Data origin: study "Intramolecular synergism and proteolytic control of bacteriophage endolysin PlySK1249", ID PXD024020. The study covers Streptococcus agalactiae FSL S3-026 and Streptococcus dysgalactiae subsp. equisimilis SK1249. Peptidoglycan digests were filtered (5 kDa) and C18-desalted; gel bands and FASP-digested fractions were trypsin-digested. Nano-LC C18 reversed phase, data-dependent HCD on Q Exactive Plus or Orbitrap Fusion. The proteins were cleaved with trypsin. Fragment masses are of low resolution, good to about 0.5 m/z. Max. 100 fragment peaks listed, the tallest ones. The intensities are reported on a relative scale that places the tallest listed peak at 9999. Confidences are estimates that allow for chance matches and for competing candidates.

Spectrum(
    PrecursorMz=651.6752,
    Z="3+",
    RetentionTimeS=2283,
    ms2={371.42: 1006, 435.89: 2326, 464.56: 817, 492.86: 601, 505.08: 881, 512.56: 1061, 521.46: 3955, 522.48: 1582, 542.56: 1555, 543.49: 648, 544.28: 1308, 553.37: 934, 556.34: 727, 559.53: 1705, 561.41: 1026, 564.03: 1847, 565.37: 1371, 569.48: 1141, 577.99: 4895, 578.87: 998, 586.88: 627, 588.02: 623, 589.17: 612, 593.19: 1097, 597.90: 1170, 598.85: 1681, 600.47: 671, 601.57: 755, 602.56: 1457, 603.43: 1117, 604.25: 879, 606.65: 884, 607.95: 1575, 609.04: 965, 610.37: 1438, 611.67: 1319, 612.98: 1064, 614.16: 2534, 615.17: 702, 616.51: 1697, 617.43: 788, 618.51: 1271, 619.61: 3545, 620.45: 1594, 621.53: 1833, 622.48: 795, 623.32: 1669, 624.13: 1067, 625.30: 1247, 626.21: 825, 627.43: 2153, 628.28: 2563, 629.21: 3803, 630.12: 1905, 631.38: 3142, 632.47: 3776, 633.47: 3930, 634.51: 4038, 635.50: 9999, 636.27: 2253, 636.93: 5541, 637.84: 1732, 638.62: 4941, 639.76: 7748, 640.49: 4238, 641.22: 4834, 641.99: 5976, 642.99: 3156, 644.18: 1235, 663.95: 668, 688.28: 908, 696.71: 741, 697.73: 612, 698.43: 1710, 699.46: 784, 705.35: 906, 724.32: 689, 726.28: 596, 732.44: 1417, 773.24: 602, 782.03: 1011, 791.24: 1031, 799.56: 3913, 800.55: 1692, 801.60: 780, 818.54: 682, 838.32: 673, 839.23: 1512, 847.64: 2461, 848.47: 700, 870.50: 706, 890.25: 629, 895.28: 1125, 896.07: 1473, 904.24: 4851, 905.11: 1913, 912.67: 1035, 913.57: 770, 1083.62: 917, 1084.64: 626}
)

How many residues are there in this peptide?
The peptide has 17 residues.

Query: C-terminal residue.
That is lysine (K).

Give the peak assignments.
y5 at 561.41; y6 +H at 698.43; y7 +T at 799.56; y8 +I at 912.67; y10 +GN at 1083.62; y10^2 at 542.56; y12^2 +NE at 663.95; y13^2 +H at 732.44; b5 at 627.43; b6^2 +N at 371.42; b7 +E at 870.50; b7^2 at 435.89; b8^2 +G at 464.56; b9^2 +N at 521.46; b10^2 +I at 577.99; b11^2 +T at 628.28; b15^2 at 847.64; b16^2 +L at 904.24; b6-NH3 at 724.32; y6+i at 699.46; y7+i at 800.55; y8+i at 913.57; y10+i at 1084.64

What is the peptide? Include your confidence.
RYGIHNEGNITHSTLLK 90%

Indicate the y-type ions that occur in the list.
y5, y6, y7, y8, y10, y12 and y13.

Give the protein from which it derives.
ABC transporter substrate-binding protein (dppA, A0A0H1JN86, Streptococcus agalactiae), residues 60 to 76 (not unique: other genes encoding it, 2).

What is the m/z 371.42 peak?
Assignment for m/z 371.42: b6^2, i.e. the first 6 residues (RYGIHN), charge 2+.